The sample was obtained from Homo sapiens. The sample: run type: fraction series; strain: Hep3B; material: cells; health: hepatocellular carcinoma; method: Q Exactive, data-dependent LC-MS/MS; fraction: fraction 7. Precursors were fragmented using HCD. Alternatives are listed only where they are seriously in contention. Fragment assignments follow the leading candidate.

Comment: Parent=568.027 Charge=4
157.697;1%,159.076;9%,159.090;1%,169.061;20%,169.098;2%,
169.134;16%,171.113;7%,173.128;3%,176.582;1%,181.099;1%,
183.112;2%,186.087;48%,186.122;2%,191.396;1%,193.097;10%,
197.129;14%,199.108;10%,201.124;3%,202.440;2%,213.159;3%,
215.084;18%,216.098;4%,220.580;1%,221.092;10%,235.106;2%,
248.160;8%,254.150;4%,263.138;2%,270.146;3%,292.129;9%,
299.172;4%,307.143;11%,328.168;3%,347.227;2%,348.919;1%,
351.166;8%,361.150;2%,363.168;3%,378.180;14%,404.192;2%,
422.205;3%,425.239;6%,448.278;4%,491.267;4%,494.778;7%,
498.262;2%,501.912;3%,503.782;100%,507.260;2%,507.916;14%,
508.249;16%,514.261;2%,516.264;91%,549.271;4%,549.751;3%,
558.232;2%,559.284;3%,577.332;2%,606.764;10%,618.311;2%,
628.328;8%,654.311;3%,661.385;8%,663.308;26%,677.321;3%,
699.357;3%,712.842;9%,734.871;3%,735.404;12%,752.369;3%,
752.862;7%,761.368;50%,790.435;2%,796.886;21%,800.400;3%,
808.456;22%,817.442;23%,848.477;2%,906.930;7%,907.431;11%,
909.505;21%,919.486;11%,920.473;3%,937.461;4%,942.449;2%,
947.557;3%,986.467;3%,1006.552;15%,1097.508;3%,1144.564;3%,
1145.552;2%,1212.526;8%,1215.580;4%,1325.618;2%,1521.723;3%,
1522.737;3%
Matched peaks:
761.368: y13++
186.087: b2
663.308: y11++
796.886: y14++
169.061: b2-NH3
508.249: y13+++ isotope
378.180: y3
507.916: y13+++
907.431: y16++ isotope
307.143: y2
606.764: y10++
292.129: AGY internal
712.842: y12++
1212.526: y10
628.328: y5
906.930: y16++
752.862: y13-NH3++
425.239: PVLD internal
937.461: y8
299.172: b3
216.098: SAG internal
491.267: y4
1522.737: y13 isotope
699.357: y6
1097.508: y9
1521.723: y13
800.400: y7
363.168: AGYA internal
752.369: y13-H2O++
677.321: b7
514.261: b6
942.449: y17++
1325.618: y11
361.150: y3-NH3
Candidate: GQISAGYAPVLDC(cam)HTAHIAC(cam)K, probability 0.99
PTMs: carbamidomethylation on C13 and carbamidomethylation on C20 | Protein match: Elongation factor 1-alpha 1 (EEF1A1, P68104) | Residues: 351-371 | Species: Homo sapiens | Observed mass: 2268.079 Da